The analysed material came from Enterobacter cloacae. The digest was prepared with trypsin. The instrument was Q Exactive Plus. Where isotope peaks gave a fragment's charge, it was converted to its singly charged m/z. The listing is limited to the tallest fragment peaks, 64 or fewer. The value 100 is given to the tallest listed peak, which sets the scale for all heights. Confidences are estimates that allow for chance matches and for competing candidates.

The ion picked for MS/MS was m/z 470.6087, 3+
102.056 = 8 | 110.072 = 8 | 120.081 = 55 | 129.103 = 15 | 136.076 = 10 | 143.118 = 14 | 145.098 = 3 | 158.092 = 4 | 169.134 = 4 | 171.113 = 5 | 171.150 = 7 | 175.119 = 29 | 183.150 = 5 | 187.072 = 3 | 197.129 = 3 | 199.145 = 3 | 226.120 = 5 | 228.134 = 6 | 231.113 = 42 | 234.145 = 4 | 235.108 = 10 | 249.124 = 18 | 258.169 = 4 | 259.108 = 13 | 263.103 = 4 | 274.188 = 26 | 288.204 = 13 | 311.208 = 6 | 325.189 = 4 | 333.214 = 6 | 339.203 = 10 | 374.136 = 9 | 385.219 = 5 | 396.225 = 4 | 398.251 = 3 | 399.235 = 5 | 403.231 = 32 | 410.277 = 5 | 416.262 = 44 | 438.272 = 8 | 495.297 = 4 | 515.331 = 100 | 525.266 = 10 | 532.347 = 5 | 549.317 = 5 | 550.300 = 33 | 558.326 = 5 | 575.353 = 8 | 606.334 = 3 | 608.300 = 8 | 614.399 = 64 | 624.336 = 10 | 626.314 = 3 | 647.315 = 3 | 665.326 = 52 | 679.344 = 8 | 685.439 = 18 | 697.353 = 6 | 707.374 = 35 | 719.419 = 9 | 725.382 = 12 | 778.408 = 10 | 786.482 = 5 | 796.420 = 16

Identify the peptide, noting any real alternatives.
VPAGIGETAVVQIR (confident)

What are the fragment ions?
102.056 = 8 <imm. E> | 110.072 = 8 <unassigned> | 120.081 = 55 <unassigned> | 129.103 = 15 <unassigned> | 136.076 = 10 <unassigned> | 143.118 = 14 <int GI-CO> | 145.098 = 3 <unassigned> | 158.092 = 4 <y1-NH3> | 169.134 = 4 <a2> | 171.113 = 5 <int GI> | 171.150 = 7 <int VV-CO> | 175.119 = 29 <y1> | 183.150 = 5 <unassigned> | 187.072 = 3 <int GE> | 197.129 = 3 <b2> | 199.145 = 3 <int VV> | 226.120 = 5 <int PAG> | 228.134 = 6 <int VQ> | 231.113 = 42 <unassigned> | 234.145 = 4 <unassigned> | 235.108 = 10 <unassigned> | 249.124 = 18 <unassigned> | 258.169 = 4 <y4(2+)> | 259.108 = 13 <unassigned> | 263.103 = 4 <unassigned> | 274.188 = 26 <unassigned> | 288.204 = 13 <y2> | 311.208 = 6 <unassigned> | 325.189 = 4 <b4> | 333.214 = 6 <unassigned> | 339.203 = 10 <int PAGI> | 374.136 = 9 <unassigned> | 385.219 = 5 <unassigned> | 396.225 = 4 <int PAGIG> | 398.251 = 3 <y3-H2O> | 399.235 = 5 <y3-NH3> | 403.231 = 32 <unassigned> | 410.277 = 5 <a5> | 416.262 = 44 <y3> | 438.272 = 8 <b5> | 495.297 = 4 <b6> | 515.331 = 100 <y4> | 525.266 = 10 <int PAGIGE> | 532.347 = 5 <unassigned> | 549.317 = 5 <unassigned> | 550.300 = 33 <unassigned> | 558.326 = 5 <unassigned> | 575.353 = 8 <unassigned> | 606.334 = 3 <unassigned> | 608.300 = 8 <unassigned> | 614.399 = 64 <y5> | 624.336 = 10 <b7> | 626.314 = 3 <unassigned> | 647.315 = 3 <unassigned> | 665.326 = 52 <unassigned> | 679.344 = 8 <unassigned> | 685.439 = 18 <y6> | 697.353 = 6 <unassigned> | 707.374 = 35 <b8-H2O> | 719.419 = 9 <unassigned> | 725.382 = 12 <b8> | 778.408 = 10 <b9-H2O> | 786.482 = 5 <y7> | 796.420 = 16 <b9>

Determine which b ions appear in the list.
b2, b4, b5, b6, b7, b8 and b9.

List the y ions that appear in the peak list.
y1, y2, y3, y4, y5, y6 and y7.